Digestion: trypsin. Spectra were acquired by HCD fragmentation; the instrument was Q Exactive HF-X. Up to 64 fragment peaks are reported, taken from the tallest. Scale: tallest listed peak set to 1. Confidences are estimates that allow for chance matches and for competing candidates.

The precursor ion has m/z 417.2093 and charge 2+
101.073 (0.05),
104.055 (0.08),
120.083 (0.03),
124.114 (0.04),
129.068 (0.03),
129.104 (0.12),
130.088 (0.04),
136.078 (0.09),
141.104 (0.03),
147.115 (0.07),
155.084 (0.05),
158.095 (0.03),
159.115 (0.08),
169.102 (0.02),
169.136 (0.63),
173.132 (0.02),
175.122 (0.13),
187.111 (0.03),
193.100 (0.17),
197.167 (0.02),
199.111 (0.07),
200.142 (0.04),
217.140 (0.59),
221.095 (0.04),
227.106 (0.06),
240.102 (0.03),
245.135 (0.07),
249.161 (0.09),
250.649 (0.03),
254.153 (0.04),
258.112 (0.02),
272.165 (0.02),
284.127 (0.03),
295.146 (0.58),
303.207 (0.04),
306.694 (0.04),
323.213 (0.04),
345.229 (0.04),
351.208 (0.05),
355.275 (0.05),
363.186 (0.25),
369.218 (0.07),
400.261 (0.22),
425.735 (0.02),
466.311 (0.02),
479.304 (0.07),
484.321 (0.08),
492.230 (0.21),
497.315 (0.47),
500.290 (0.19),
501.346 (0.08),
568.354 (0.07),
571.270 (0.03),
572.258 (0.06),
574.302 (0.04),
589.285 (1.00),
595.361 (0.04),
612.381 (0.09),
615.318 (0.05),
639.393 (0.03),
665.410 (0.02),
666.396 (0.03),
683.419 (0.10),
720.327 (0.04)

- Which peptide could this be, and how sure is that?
  IMPEGMR (confidence 0.99)

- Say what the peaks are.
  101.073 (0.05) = ?,
104.055 (0.08) = M immonium,
120.083 (0.03) = ?,
124.114 (0.04) = ?,
129.068 (0.03) = ?,
129.104 (0.12) = ?,
130.088 (0.04) = ?,
136.078 (0.09) = ?,
141.104 (0.03) = ?,
147.115 (0.07) = ?,
155.084 (0.05) = ?,
158.095 (0.03) = y1-NH3,
159.115 (0.08) = ?,
169.102 (0.02) = ?,
169.136 (0.63) = ?,
173.132 (0.02) = ?,
175.122 (0.13) = y1,
187.111 (0.03) = ?,
193.100 (0.17) = ?,
197.167 (0.02) = ?,
199.111 (0.07) = int PE-CO,
200.142 (0.04) = ?,
217.140 (0.59) = a2,
221.095 (0.04) = ?,
227.106 (0.06) = int PE,
240.102 (0.03) = ?,
245.135 (0.07) = b2,
249.161 (0.09) = ?,
250.649 (0.03) = ?,
254.153 (0.04) = ?,
258.112 (0.02) = ?,
272.165 (0.02) = ?,
284.127 (0.03) = int PEG,
295.146 (0.58) = y5++,
303.207 (0.04) = ?,
306.694 (0.04) = ?,
323.213 (0.04) = ?,
345.229 (0.04) = ?,
351.208 (0.05) = ?,
355.275 (0.05) = ?,
363.186 (0.25) = y3,
369.218 (0.07) = ?,
400.261 (0.22) = ?,
425.735 (0.02) = ?,
466.311 (0.02) = ?,
479.304 (0.07) = ?,
484.321 (0.08) = ?,
492.230 (0.21) = y4,
497.315 (0.47) = ?,
500.290 (0.19) = ?,
501.346 (0.08) = ?,
568.354 (0.07) = ?,
571.270 (0.03) = y5-H2O,
572.258 (0.06) = y5-NH3,
574.302 (0.04) = ?,
589.285 (1.00) = y5,
595.361 (0.04) = ?,
612.381 (0.09) = ?,
615.318 (0.05) = ?,
639.393 (0.03) = ?,
665.410 (0.02) = ?,
666.396 (0.03) = ?,
683.419 (0.10) = ?,
720.327 (0.04) = y6
Likely interfering peptide: KLIEQAAPPGVK [z=3] - y1 147.115, y3 303.207, b3 355.275, y4 400.261, b4 484.321, y5 497.315, y6 568.354, b5 612.381, y7 639.393, b6 683.419